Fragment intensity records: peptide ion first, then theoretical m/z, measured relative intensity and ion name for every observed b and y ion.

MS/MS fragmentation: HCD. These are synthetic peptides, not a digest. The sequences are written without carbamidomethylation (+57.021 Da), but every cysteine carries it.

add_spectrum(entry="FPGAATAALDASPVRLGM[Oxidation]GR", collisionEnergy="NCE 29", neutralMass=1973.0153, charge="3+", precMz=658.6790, peakList=[(245.128,183,"b2"),(302.150,127,"b3"),(373.187,197,"b4"),(444.224,127,"b5"),(494.771,14,"y9^2+"),(530.290,479,"y10^2+"),(545.272,42,"b6"),(587.803,85,"y11^2+"),(616.309,42,"b7"),(644.346,169,"y12^2+"),(679.864,352,"y13^2+"),(687.346,28,"b8"),(715.383,409,"y14^2+"),(765.906,662,"y15^2+"),(769.920,183,"b16^2+"),(801.425,577,"y16^2+"),(836.944,197,"y17^2+"),(865.454,1000,"y18^2+"),(913.981,141,"y19^2+"),(915.457,85,"b10"),(1059.573,28,"y10")])

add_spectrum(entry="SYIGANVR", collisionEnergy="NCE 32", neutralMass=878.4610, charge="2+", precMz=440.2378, peakList=[(175.119,70,"y1"),(251.103,200,"b2"),(274.187,20,"y2"),(315.190,10,"y6^2+"),(388.230,30,"y3"),(459.267,80,"y4"),(516.289,1000,"y5"),(629.373,770,"y6")])

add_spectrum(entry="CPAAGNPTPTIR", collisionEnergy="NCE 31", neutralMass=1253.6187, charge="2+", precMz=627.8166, peakList=[(175.119,90,"y1"),(258.091,120,"b2"),(329.128,640,"b3"),(342.706,40,"y6^2+"),(400.165,220,"b4"),(457.186,70,"b5"),(486.303,180,"y4"),(547.801,200,"y11^2+"),(571.229,100,"b6"),(587.351,50,"y5"),(684.404,1000,"y6"),(798.447,200,"y7"),(855.468,800,"y8"),(926.505,530,"y9"),(997.543,350,"y10"),(1094.595,50,"y11")])